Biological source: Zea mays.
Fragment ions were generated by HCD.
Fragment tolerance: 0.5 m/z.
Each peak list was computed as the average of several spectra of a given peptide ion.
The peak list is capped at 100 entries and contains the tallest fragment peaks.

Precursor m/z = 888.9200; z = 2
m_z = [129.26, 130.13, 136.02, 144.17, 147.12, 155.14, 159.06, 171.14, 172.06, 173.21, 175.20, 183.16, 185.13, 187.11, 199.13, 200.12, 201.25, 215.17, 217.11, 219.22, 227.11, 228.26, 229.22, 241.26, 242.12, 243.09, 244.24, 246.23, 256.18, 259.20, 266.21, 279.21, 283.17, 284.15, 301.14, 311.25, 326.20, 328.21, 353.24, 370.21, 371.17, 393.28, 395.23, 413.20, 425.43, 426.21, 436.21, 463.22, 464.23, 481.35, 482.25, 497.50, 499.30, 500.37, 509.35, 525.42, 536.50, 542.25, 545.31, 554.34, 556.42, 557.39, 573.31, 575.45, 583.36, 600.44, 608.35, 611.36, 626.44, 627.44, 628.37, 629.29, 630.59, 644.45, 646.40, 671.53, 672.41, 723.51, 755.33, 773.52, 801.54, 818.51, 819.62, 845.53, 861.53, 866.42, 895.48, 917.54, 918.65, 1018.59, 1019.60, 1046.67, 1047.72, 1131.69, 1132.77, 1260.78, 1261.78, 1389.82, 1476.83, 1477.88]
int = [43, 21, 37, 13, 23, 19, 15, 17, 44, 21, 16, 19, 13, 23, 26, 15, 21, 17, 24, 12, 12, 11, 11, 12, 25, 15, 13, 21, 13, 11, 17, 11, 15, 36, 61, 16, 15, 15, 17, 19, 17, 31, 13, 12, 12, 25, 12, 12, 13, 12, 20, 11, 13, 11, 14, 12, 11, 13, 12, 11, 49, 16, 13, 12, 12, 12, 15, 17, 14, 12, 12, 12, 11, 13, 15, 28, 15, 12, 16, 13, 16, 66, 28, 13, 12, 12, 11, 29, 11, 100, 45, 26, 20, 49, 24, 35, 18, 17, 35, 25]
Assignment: NGESEEITVFDYFVK
Posterior probability: 99%
Modifications: none
Calculated monoisotopic mass: 1775.8254 Da
Intensity explained: 50%
Order not fixed by the main ion series: N1-G2
Identified fragments: 129.26 y1-H2O+, 136.02 Y immonium, 144.17 a2+, 147.12 y1+, 155.14 b2-NH3+, 172.06 b2+, 246.23 y2+, 283.17 b3-H2O+, 284.15 b3-NH3+, 301.14 b3+, 370.21 b4-H2O+, 393.28 y3+, 499.30 b5-H2O+, 556.42 y4+, 557.39 y4+ 13C, 629.29 b6-NH3+, 646.40 b6+, 671.53 y5+, 672.41 y5+ 13C, 818.51 y6+, 819.62 y6+ 13C, 917.54 y7+, 918.65 y7+ 13C, 1018.59 y8+, 1019.60 y8+ 13C, 1131.69 y9+, 1132.77 y9+ 13C, 1260.78 y10+, 1261.78 y10+ 13C, 1389.82 y11+, 1476.83 y12+, 1477.88 y12+ 13C